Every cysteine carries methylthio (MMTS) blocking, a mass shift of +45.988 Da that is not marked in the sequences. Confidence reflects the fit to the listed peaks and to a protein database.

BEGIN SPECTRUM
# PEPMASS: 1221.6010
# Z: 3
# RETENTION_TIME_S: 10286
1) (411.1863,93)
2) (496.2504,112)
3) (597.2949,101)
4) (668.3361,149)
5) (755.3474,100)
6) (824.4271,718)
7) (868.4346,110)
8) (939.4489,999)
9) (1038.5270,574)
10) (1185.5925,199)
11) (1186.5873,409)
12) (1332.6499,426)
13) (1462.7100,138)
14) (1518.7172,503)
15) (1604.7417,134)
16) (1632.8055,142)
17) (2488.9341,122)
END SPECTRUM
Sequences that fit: {"EKDTVAELQAQLDYLNAELGEFFVN(deam)GVATSFSR": "probable"}
Modified residues: deamidation on N25; Share of listed intensity explained: 79%; Bonds covered: 9 of 32; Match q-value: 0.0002; From protein: Fatty acid synthase subunit alpha (FAS2, P19097); Organism: Saccharomyces cerevisiae; Observed mass: 3661.781 Da; Stretches of unproven order: E1-L19, G20-E21, G26-V27, S30-R33
Assignments: 496.2504 -> y4+, 597.2949 -> y5+, 668.3361 -> y6+, 824.4271 -> y8+, 939.4489 -> y9+, 1038.5270 -> y10+, 1185.5925 -> y11+, 1332.6499 -> y12+, 1518.7172 -> y14+, 755.3474 -> b7-H2O+, 868.4346 -> b8-H2O+

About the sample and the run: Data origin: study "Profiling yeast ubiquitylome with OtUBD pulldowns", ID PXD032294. organism=Saccharomyces cerevisiae. Sample conditions: material: whole cell lysate, affinity pulldown eluate; medium: YPD; time: mid-exponential phase. Enzyme used for proteolysis: trypsin. The peptides were measured on Q Exactive.